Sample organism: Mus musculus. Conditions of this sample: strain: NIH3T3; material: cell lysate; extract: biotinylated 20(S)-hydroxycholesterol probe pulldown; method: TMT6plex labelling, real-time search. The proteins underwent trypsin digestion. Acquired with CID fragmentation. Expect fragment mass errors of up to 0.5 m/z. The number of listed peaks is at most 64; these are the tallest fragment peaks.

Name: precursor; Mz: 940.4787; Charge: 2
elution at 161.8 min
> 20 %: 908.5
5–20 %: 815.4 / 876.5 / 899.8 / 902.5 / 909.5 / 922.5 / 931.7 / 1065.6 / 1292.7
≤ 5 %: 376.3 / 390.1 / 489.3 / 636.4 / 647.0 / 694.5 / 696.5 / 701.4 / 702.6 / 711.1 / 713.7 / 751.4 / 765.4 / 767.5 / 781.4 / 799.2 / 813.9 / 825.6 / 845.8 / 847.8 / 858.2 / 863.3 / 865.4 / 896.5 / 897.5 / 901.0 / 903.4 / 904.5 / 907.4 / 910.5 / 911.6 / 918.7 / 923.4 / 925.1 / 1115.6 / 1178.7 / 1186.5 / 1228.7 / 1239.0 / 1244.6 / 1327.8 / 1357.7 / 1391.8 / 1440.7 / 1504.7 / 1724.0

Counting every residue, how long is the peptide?
Residues: 13.

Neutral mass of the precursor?
In daltons, 1878.943, from (m/z − 1.00728) × 2.

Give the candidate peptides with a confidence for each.
[Acetyl]-M[Oxidation]EAVVNLYHELM[Oxidation]K[TMT6plex] [very strong]

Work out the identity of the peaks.
376.3 -> y1; 636.4 -> y3; 765.4 -> y4; 902.5 -> y5; 1065.6 -> y6; 1292.7 -> y8; 1391.8 -> y9; 781.4 -> y11++; 390.1 -> b3; 489.3 -> b4; 815.4 -> b7; 1115.6 -> b9; 1244.6 -> b10; 1357.7 -> b11; 1504.7 -> b12; 931.7 -> parent-H2O++; 903.4 -> y5 M+1

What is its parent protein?
Very long chain fatty acid elongase 1 (Elovl1, Q9JLJ5), residues 1 to 13.

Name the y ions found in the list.
y1, y3, y4, y5, y6, y8, y9 and y11.